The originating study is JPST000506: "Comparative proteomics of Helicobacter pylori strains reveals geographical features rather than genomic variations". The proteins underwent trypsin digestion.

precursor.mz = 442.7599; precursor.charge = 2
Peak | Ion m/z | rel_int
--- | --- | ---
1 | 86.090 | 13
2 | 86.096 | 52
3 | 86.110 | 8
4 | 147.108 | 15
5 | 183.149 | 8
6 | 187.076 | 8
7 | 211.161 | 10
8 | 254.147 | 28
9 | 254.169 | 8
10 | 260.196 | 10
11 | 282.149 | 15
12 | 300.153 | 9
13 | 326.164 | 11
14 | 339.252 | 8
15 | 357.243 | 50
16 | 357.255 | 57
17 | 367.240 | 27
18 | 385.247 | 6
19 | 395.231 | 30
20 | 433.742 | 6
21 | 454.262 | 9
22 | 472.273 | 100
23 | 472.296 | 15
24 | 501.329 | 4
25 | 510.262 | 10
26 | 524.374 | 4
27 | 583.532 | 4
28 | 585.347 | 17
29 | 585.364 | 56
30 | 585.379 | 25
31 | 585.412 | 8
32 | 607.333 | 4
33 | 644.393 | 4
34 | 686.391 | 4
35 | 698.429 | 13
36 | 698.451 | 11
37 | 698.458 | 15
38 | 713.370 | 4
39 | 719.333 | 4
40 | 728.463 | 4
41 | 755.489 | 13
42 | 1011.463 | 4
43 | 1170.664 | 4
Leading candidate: EGIIDPLK (near certain, 99%)
Modified residues: none | Bond coverage: 5 of 7 | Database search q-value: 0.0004 | Observed mass: 883.505 Da
Interpreted peaks: 86.10 L/I immonium | 260.20 y2 | 282.15 b3-H2O | 300.15 b3 | 357.26 y3 | 395.23 b4-H2O | 454.26 y4-H2O | 472.27 y4 | 510.26 b5-H2O | 585.36 y5 | 698.45 y6